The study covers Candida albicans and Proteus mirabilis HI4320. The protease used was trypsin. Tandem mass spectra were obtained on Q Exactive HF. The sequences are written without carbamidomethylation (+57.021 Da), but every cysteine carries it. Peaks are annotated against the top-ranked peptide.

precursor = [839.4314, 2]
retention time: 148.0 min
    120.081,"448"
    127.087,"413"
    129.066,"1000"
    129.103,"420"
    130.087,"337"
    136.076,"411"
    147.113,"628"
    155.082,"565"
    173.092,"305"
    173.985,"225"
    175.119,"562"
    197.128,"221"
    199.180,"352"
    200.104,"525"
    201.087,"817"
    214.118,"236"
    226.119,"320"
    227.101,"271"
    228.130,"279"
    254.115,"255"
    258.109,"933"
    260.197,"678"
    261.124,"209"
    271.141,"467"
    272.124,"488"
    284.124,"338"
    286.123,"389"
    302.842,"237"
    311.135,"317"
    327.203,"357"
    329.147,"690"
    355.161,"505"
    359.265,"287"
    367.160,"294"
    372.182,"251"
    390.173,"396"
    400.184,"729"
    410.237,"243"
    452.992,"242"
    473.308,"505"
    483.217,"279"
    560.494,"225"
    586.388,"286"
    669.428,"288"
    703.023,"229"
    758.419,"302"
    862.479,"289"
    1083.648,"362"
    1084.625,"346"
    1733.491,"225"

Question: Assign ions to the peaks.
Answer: y1 at 147.113, y2 at 260.197, y3 at 359.265, y4 at 473.308, y5 at 586.388, y7 at 862.479, b2 at 129.066, b3 at 258.109, b4 at 329.147, b5 at 400.184, y1-H2O at 129.103, y1-NH3 at 130.087, y6-CH4SO at 669.428, y10-CH4SO at 1083.648, b4-H2O at 311.135, int. AEA-H2O at 254.115, int. AEA at 272.124, int. INV at 327.203, int. LEM[+15.9949] at 390.173

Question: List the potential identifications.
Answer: GAEAAMTALEM[+15.9949]INVLK
ID confidence: 90%
Close rivals: GAEAAM[+15.9949]TALEMINVLK (10%)
The fragments leave the site open.

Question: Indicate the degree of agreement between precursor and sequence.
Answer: The calculated m/z equals 839.4311; accordingly, the error equals +0.3 ppm.

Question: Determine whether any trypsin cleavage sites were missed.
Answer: None present.

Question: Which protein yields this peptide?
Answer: 6,7-dimethyl-8-ribityllumazine synthase (ribH, B4EU19, Proteus mirabilis), residues 137 to 152.